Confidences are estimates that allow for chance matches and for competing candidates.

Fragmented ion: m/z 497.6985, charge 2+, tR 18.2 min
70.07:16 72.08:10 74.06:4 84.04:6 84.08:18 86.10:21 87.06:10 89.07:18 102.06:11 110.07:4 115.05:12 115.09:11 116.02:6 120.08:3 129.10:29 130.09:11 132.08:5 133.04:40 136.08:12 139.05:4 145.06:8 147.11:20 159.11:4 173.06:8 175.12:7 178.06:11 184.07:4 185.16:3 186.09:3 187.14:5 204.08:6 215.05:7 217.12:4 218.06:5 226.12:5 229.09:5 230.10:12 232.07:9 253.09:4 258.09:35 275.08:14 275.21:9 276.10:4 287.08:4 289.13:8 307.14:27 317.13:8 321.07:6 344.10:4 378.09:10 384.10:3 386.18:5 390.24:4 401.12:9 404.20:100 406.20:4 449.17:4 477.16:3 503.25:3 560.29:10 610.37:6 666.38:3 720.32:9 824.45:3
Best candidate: (carb)-AC(cam)C(cam)GVPC(cam)K
Chance of being right: 0.99
Competing matches: none close
Mods: carbamylation on the N-terminus, carbamidomethylation on C2, carbamidomethylation on C3 and carbamidomethylation on C7
Elemental formula: C37H63N13O13S3
Theoretical neutral mass: 993.3830 Da
Error: -0.6 ppm
Bond coverage: 6 of 7
Protein match: Collagen alpha-3(VI) chain (COL6A3, P12111)
Position in protein: 2028-2035
Taxon: Homo sapiens
Precursor neutral mass: 993.382 Da
Annotation: Imm-P at 70.07, Imm-V at 72.08, Imm-K-NH3 at 84.08, a1 at 87.06, b1 at 115.05, y1-H2O at 129.10, y1-NH3 at 130.09, Imm-C(cam) at 133.04, y1 at 147.11, b2 at 275.08, y2-H2O at 289.13, y2 at 307.14, C(cam)GV internal at 317.13, C(cam)C(cam)G internal at 378.09, y3-H2O at 386.18, y3 at 404.20, C(cam)C(cam)GV internal at 477.16, y5 at 560.29, y6 at 720.32

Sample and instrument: Origin (species): Homo sapiens. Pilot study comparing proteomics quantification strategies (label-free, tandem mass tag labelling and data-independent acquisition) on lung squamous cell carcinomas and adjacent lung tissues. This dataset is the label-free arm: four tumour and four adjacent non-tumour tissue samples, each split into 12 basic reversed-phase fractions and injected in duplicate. The sample: material: lung tissue; clinical group: lung squamous cell carcinoma tumor; method: label-free LC-MS/MS, Q Exactive, basic reversed-phase fractionation; fraction: bRPLC fraction 11. The peptides result from digestion with trypsin. Fragmentation by HCD.